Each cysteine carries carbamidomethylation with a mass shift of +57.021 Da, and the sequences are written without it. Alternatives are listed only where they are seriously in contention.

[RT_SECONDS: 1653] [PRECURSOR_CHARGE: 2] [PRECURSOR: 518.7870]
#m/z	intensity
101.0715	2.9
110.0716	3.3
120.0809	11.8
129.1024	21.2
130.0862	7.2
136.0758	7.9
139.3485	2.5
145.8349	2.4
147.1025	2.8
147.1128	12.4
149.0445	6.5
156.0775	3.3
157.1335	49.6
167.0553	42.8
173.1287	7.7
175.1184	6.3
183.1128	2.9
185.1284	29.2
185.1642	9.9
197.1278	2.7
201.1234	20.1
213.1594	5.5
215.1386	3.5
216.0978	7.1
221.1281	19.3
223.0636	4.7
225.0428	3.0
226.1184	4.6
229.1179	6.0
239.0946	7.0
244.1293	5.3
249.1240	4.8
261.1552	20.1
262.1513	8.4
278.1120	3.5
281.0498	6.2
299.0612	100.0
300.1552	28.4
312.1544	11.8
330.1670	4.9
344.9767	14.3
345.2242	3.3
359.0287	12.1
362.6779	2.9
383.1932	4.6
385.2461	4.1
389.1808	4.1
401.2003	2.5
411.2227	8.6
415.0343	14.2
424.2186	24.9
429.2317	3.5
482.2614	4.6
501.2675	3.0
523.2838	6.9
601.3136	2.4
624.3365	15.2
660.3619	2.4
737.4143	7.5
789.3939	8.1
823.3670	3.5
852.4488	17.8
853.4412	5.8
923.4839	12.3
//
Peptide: LADITVYNK, 0.99
Modified residues: none
Elemental formula: C47H77N11O15
Calculated monoisotopic mass: 1035.5601 Da
Error: -0.6 ppm
Intensity explained: 43%
Bonds covered: 8 of 8
Order not shown by the fragments: none
Assigned peaks: 147.1128 y_1 +K; 261.1552 y_2 +N; 424.2186 y_3 +Y; 523.2838 y_4 +V; 262.1513 y_4++; 624.3365 y_5 +T; 737.4143 y_6 +I; 852.4488 y_7 +D; 923.4839 y_8 +A; 185.1284 b_2 +LA; 300.1552 b_3 +D; 129.1024 y_1-H2O; 130.0862 y_1-NH3; 244.1293 y_2-NH3; 157.1335 a_2; 312.1544 internal DIT-H2O; 330.1670 internal DIT; 401.2003 internal ADIT; 429.2317 internal DITV; 136.0758 immonium Y

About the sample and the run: Proteins were subjected to digestion with trypsin. Instrument: Q Exactive HF; fragmentation: HCD.